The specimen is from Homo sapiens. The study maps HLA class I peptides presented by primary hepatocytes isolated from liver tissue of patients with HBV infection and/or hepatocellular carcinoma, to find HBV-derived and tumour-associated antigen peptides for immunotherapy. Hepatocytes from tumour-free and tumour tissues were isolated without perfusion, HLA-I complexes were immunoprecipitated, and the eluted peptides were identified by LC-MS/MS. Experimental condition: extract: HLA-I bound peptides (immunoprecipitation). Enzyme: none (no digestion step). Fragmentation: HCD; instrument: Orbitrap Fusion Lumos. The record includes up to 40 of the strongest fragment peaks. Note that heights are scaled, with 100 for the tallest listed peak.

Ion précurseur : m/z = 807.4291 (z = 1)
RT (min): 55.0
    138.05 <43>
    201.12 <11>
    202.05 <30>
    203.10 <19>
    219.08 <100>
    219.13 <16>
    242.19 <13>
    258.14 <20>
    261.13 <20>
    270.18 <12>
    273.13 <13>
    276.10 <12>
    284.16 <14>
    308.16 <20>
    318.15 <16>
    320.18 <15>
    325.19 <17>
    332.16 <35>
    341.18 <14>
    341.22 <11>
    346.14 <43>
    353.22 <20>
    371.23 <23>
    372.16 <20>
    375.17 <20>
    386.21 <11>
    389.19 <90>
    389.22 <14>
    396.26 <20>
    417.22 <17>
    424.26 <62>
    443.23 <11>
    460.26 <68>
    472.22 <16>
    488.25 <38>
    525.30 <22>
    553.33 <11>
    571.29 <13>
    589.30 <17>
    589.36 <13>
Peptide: AM[+15.9949]LGVTTV
Confidence in the match: very strong
Mods: oxidation on M2
Molecular formula: C34H62N8O12S
Calculated monoisotopic mass: 806.4208 Da
Precursor error: +1.3 ppm
Protein: Rhomboid domain-containing protein 2 (RHBDD2, Q6NTF9)
Location: 141-148
Observed mass: 806.422 Da
Order not shown by the fragments: A1-M2, T7-V8
Peak assignments:
mz,ion
201.12,y2-H2O
219.08,b2
219.13,y2
258.14,int(GVT)
270.18,int(LGV)
318.15,int(M[+15.9949]LG)
320.18,y3
325.19,b4-CH4SO
332.16,b3
371.23,int(LGVT)
389.19,b4
417.22,int(M[+15.9949]LGV)
424.26,b5-CH4SO
460.26,a5
488.25,b5
525.30,b6-CH4SO
571.29,b6-H2O
589.30,b6
589.36,y6